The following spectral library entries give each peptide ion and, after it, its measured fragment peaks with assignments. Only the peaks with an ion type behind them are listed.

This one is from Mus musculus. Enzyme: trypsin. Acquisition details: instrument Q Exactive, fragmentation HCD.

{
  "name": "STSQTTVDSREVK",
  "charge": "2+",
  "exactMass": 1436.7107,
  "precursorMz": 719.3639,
  "ms2": [[129.10, 27, "y1-H2O"], [130.09, 12, "y1-NH3"], [147.11, 51, "y1"], [161.09, 27, "a2"], [171.08, 12, "b2-H2O"], [189.09, 57, "b2"], [216.10, 30, "internal-SQ"], [246.18, 41, "y2"], [258.11, 25, "b3-H2O"], [386.17, 21, "b4-H2O"], [572.80, 11, "y10-H2O++"], [573.30, 38, "y10-NH3++"], [581.81, 29, "y10++"], [616.32, 10, "y11-H2O++"], [618.36, 79, "y5"], [625.32, 100, "y11++"], [710.36, 57, "p-H2O++"], [733.38, 64, "y6"], [832.45, 43, "y7"], [933.51, 72, "y8"], [1034.55, 84, "y9"], [1192.54, 23, "b11"], [1249.63, 14, "y11"], [1291.61, 30, "b12"]]
}
Estimated confidence: confident

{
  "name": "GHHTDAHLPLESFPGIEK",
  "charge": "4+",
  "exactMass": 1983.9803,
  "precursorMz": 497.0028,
  "ms2": [[147.11, 13, "y1"], [155.08, 19, "internal-PG"], [183.15, 21, "internal-LP-CO"], [195.09, 20, "b2"], [209.10, 14, "internal-AH"], [211.14, 18, "internal-LP"], [258.15, 18, "y2-H2O"], [268.17, 15, "internal-PGI"], [272.16, 44, "y5++"], [276.16, 13, "y2"], [314.14, 10, "b3-H2O"], [340.19, 10, "internal-PLE"], [378.66, 21, "b7++"], [397.21, 18, "internal-PGIE"], [427.22, 17, "internal-PLES"], [435.20, 28, "b8++"], [446.26, 24, "y4"], [483.73, 16, "b9++"], [540.27, 16, "b10++"], [543.32, 100, "y5"], [604.80, 14, "b11++"], [639.31, 27, "b12-H2O++"], [648.31, 9, "b12++"], [756.32, 17, "b7"], [841.41, 11, "a8"], [869.40, 34, "b8"]]
}
Estimated confidence: confident